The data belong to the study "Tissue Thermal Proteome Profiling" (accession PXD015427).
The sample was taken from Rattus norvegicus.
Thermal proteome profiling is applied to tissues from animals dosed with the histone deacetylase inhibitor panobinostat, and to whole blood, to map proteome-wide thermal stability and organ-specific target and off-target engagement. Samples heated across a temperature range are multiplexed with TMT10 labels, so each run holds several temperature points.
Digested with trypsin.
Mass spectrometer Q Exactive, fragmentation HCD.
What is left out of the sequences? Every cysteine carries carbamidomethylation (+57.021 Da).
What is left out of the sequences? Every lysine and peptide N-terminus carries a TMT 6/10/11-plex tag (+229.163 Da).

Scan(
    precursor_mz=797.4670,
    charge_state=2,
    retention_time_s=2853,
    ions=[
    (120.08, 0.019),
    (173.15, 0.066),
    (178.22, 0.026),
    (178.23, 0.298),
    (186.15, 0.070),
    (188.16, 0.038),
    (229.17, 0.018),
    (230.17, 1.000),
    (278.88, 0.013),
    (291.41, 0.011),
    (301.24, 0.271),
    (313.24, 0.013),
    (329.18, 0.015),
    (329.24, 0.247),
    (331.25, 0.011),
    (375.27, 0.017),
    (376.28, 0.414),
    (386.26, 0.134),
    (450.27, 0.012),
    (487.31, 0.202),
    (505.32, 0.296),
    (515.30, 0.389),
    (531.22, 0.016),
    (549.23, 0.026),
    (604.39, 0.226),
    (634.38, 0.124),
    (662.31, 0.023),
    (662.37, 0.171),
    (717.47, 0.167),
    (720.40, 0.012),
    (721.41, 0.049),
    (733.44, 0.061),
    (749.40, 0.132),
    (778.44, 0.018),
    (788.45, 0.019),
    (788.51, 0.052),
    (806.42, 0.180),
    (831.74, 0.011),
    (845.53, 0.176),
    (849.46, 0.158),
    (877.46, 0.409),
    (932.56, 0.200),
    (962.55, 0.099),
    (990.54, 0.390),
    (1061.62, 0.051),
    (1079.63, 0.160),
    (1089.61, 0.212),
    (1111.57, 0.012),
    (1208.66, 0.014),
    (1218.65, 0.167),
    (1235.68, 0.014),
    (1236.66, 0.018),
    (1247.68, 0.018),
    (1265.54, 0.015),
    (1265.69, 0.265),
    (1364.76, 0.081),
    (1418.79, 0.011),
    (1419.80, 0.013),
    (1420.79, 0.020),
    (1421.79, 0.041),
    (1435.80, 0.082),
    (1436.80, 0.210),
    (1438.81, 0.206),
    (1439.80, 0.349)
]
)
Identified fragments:
- y1 +K, 376.28
- y2 +E, 505.32
- y3 +V, 604.39
- y4 +L, 717.47
- y5 +A, 788.51
- y6 +G, 845.53
- y7 +S, 932.56
- y8 +F, 1079.63
- y10 +GE, 1265.69
- b1 +V, 329.24
- b2 +G, 386.26
- b3 +E, 515.30
- b4 +F, 662.37
- b5 +S, 749.40
- b6 +G, 806.42
- b7 +A, 877.46
- b8 +L, 990.54
- b9 +V, 1089.61
- b10 +E, 1218.65
- y8-H2O, 1061.62
- y10-H2O, 1247.68
- a1, 301.24
- a3, 487.31
- a4, 634.38
- a5, 721.41
- a7, 849.46
- a8, 962.55
- internal-SGAL, 329.18
- immonium F, 120.08
- intact tag, 230.17
Putative peptide: VGEFSGALVEK
How sure: 99%
PTMs: only the fixed ones
Molecular formula: C67[13C]8H122N14[15N]2O21
Error: +0.9 ppm
Explained intensity: 77%
Cleavages seen: 10 of 10
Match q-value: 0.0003